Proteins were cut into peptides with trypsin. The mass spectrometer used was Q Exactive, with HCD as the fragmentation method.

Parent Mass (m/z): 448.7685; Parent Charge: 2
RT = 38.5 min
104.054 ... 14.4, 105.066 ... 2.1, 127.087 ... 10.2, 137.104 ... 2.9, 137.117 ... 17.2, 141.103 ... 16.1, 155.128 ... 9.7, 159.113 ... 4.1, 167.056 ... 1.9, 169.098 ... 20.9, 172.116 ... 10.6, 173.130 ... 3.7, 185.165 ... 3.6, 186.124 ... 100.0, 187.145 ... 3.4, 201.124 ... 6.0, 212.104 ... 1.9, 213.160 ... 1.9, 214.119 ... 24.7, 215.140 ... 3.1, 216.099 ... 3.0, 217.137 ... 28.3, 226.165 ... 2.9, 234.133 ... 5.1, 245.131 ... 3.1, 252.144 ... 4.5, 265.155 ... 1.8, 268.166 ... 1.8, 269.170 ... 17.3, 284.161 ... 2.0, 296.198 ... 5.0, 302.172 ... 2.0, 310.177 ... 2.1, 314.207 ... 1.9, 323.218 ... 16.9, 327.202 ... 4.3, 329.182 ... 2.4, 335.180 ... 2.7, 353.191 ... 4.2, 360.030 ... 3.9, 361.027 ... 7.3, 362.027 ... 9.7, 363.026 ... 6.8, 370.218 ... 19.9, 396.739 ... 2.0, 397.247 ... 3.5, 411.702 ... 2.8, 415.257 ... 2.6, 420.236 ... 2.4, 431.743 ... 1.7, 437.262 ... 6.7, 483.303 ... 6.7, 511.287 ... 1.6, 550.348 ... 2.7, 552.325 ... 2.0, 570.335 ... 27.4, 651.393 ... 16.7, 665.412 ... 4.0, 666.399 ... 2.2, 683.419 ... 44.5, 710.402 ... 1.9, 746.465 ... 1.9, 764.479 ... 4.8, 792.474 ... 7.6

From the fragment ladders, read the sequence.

For precursor m/z 448.7685 and charge 2+: neutral mass 895.522 Da.

The y-ion series, read from the C-terminus, with a start of 19.018 (water plus a proton):
y1 155.128: +136.110 = K(+8.01)
y2 269.170: +114.042 = N
y3 370.218: +101.048 = T
y4 483.303: +113.085 = L/I
y5 570.335: +87.032 = S
y6 683.419: +113.084 = L/I
From the final y ion to the whole peptide (MH+): 213.11 = a gap (could be G + R, or N + V, in either order)

The b series is read from the N-terminus and starts from a proton (1.007):
b2 214.119: +213.112 = a gap (could be G + R, or N + V, in either order)
b3 327.202: +113.083 = L/I

That gives {213.112}LSLTNK[+8.0142]; these steps do not settle the rest. L stands for leucine or isoleucine, which have the same mass.

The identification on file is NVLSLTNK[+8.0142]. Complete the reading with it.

213.112 Da is NV, whose residues add up to 213.111.
Total: 895.522 Da calculated, 895.522 Da from the precursor.

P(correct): 99%
Peak identities: 155.128 -> y1+, 269.170 -> y2+, 370.218 -> y3+, 483.303 -> y4+, 570.335 -> y5+, 683.419 -> y6+, 214.119 -> b2+, 327.202 -> b3+, 137.117 -> y1-H2O+, 252.144 -> y2-NH3+, 353.191 -> y3-NH3+, 552.325 -> y5-H2O+, 665.412 -> y6-H2O+, 666.399 -> y6-NH3+, 764.479 -> y7-H2O+, 310.177 -> b3-NH3+, 186.124 -> a2+, 173.130 -> int LS-CO, 185.165 -> int VL-CO, 187.145 -> int LT-CO, 201.124 -> int LS, 213.160 -> int VL, 215.140 -> int LT, 216.099 -> int TN, 284.161 -> int SLT-H2O, 296.198 -> int LSL-H2O, 302.172 -> int SLT, 314.207 -> int LSL, 329.182 -> int LTN, 415.257 -> int LSLT